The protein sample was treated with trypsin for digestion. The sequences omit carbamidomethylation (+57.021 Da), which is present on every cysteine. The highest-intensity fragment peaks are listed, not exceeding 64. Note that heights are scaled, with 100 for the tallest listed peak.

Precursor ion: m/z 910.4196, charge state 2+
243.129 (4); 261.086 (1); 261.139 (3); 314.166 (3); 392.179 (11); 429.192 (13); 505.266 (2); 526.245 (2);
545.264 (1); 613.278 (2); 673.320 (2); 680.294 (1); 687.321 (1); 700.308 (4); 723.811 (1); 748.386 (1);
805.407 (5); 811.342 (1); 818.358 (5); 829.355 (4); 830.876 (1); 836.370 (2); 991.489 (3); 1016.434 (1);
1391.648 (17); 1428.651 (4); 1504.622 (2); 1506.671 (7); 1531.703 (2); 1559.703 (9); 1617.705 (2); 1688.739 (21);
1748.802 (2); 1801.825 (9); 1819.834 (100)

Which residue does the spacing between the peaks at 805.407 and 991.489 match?
A difference of 186.082 is observed; it matches tryptophan (W), residue mass 186.079.

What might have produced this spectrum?
#1 ALEDPSSEWGDKIMEL (confidence 99%)

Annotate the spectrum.
y2 = 261.139, y3 = 392.179, y4 = 505.266, y6 = 748.386, y7 = 805.407, y8 = 991.489, y12 = 1391.648, y13 = 1506.671, y14++ = 818.358, y15 = 1748.802, b3 = 314.166, b4 = 429.192, b5 = 526.245, b6 = 613.278, b7 = 700.308, b8 = 829.355, b13 = 1428.651, b14 = 1559.703, b15 = 1688.739, y2-H2O = 243.129, y12-H2O++ = 687.321, y14-H2O = 1617.705, b8-H2O = 811.342, b15-NH3++ = 836.370, a14 = 1531.703, precursor = 1819.834

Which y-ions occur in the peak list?
y2, y3, y4, y6, y7, y8, y12, y13, y14 and y15.